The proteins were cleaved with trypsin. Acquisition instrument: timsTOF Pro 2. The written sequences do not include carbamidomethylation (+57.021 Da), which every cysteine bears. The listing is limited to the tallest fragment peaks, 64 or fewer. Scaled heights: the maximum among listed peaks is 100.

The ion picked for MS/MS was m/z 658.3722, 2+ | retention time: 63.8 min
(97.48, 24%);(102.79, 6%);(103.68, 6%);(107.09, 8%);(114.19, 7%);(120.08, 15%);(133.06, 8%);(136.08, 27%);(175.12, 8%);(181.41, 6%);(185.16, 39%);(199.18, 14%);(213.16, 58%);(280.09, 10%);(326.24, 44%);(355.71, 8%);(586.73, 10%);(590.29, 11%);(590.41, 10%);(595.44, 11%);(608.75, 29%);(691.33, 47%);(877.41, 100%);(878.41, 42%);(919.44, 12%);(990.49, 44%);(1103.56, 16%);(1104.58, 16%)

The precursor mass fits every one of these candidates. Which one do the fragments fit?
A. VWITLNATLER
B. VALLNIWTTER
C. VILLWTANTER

C

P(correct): 99%
Fragment assignments:
y(1): 175.12
y(5): 590.29
y(6): 691.33
y(7): 877.41
y(8): 990.49
y(9): 1103.56
b(2): 213.16
b(3): 326.24
a(2): 185.16